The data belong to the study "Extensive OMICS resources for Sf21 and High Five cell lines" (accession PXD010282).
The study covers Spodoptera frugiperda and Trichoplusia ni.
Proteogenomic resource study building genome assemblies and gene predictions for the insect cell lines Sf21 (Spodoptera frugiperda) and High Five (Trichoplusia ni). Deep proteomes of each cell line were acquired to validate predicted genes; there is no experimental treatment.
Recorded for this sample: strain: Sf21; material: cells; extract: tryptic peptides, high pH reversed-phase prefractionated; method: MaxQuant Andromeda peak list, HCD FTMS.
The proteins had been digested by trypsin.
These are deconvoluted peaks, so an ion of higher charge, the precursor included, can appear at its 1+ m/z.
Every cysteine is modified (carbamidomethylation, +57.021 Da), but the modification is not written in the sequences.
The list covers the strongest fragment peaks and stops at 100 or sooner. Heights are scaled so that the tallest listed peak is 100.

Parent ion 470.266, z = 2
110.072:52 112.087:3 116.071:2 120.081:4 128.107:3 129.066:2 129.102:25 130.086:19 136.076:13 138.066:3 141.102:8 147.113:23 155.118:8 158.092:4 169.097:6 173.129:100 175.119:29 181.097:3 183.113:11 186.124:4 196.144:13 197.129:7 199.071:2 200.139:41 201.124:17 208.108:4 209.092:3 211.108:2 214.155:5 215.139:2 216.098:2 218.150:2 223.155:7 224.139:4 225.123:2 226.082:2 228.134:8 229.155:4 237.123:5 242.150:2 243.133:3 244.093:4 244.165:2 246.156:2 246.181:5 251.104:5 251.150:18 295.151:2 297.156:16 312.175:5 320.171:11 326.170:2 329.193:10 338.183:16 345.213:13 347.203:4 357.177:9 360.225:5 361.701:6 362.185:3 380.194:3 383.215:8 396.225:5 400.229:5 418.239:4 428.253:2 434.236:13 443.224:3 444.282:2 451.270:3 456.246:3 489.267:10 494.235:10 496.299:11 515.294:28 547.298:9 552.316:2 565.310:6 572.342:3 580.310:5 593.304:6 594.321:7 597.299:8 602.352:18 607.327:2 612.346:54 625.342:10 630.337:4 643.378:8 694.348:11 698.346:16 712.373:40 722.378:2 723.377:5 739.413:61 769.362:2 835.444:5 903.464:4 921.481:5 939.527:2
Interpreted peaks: 110.072 immonium H | 129.102 y1-18 | 130.086 y1-17 | 147.113 y1 | 173.129 a2 | 183.113 b2-18 | 201.124 b2 | 229.155 y2-17 | 246.181 y2 | 320.171 b3-18 | 338.183 b3 | 357.177 int. LEN | 360.225 y3 | 362.185 int. HLE-18 | 380.194 int. HLE | 418.239 y7-17^2 | 451.270 b4 | 456.246 int. LENV | 489.267 y4 | 494.235 int. HLEN | 552.316 a5 | 580.310 b5 | 602.352 y5 | 694.348 b6 | 722.378 y6-17 | 739.413 y6 | 939.527 prec
Potential peptides: {"SLHLENVK": "confident"}
Elemental formula: C41H70N12O13 | Theoretical neutral mass: 938.5185 Da | Explained intensity: 43% | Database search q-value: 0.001 | Protein: Cytosolic purine 5'-nucleotidase isoform X1 (LOC118276080, A0A9R0DEE4) | Organism: Spodoptera frugiperda | Observed mass: 938.517 Da | Stretches of unproven order: S1-L2